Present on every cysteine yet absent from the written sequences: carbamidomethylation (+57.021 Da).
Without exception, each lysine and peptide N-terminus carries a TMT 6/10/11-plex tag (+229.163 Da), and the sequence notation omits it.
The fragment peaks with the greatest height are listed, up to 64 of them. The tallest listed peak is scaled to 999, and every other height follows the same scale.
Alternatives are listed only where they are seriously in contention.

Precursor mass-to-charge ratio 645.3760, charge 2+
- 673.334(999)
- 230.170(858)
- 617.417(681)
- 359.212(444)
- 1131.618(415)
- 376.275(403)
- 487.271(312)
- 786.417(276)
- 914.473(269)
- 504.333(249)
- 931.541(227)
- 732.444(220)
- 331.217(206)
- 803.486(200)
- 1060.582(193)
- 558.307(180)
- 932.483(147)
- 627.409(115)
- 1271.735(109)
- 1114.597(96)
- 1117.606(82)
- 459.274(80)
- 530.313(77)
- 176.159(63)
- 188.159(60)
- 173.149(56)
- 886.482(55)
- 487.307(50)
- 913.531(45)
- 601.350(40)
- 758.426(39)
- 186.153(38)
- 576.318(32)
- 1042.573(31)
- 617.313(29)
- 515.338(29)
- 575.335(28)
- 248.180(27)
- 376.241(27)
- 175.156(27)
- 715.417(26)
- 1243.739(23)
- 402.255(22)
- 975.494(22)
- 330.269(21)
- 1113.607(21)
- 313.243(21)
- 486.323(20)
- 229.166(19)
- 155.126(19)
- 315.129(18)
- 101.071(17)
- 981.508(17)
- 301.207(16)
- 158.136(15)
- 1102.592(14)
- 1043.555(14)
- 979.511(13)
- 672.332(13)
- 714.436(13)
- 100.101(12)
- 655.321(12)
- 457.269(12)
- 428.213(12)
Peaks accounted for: 376.275: y1 +K, 504.333: y2 +Q, 617.417: y3 +L, 732.444: y4 +D, 803.486: y5 +A, 931.541: y6 +Q, 359.212: b1 +E, 487.271: b2 +Q, 558.307: b3 +A, 673.334: b4 +D, 786.417: b5 +L, 914.473: b6 +Q, 486.323: y2-H2O, 487.307: y2-NH3, 714.436: y4-H2O, 715.417: y4-NH3, 913.531: y6-H2O, 457.269: y6-H2O++, 655.321: b4-H2O, 331.217: a1, 459.274: a2, 530.313: a3, 758.426: a5, 886.482: a6, 315.129: internal QAD, 428.213: internal QADL, 101.071: immonium Q, 230.170: tag ion
Sequence: EQADLQK
Estimated confidence: confident, 99%
Elemental formula: C50[13C]8H98N12[15N]2O18
Calculated mass: 1288.7393 Da
Error: -1.4 ppm
Share of listed intensity explained: 76%
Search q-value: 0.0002
Species: Staphylococcus aureus

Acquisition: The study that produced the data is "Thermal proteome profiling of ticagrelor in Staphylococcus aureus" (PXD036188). The analysed material came from Staphylococcus aureus. Cells or lysate treated with ticagrelor doses, heated across a temperature range; soluble protein collected, processed by modified SP3, trypsin-digested, TMT-labelled, analysed by shotgun LC-MS/MS on a Q Exactive Orbitrap. Experimental condition: tmt mix: ticagrelor doses and temperatures (2D thermal proteome profiling). The digest was prepared with trypsin. The instrument in this experiment was Q Exactive.